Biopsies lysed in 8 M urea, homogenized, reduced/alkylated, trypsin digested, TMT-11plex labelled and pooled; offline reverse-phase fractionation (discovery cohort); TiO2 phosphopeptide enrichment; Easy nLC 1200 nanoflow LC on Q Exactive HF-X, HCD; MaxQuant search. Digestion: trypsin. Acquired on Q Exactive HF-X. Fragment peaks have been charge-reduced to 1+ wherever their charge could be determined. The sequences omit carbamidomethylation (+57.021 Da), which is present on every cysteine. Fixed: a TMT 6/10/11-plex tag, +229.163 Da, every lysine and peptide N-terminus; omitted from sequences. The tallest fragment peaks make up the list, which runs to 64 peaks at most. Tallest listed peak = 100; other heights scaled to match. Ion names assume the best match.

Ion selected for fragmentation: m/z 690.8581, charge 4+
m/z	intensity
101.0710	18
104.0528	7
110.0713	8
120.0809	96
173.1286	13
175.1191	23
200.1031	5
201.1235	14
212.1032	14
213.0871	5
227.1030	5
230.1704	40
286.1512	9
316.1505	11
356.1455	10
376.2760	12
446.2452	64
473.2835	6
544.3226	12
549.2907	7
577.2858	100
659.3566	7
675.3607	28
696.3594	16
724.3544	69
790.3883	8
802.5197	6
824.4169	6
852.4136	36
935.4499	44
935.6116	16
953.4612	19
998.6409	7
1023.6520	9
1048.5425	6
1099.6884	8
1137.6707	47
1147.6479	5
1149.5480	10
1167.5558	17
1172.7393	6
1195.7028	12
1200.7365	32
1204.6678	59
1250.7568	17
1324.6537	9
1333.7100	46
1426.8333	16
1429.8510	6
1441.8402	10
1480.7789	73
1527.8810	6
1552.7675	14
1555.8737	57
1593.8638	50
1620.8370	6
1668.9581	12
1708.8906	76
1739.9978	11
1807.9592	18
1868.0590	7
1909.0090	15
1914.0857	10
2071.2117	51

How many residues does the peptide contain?
20 residues long.

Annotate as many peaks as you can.
b3 = 577.2858 | F immonium = 120.0809 | y13 = 1708.8906 | y11 = 1480.7789 | b4 = 724.3544 | b2 = 446.2452 | y9 = 1204.6678 | y12 = 1593.8638 | y10 = 1333.7100 | b6-H2O = 935.4499 | whole tag = 230.1704 | b5 = 852.4136 | y6 = 675.3607 | y1 = 175.1191 | b6 = 953.4612 | Q immonium = 101.0710 | y14 = 1807.9592 | b8 = 1167.5558 | a4 = 696.3594 | y15 = 1909.0090 | internal-TV = 201.1235 | internal-TV-CO = 173.1286 | y5 = 544.3226 | internal-TVD = 316.1505 | b8-H2O = 1149.5480 | y2-NH3 = 286.1512 | y7 = 790.3883 | a3 = 549.2907 | M immonium = 104.0528 | internal-EGKD = 659.3566 | a5 = 824.4169 | y4 = 473.2835 | y8 = 1147.6479

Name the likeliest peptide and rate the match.
TDMFQTVDLFEGKDMAAVQR [very strong, 99%]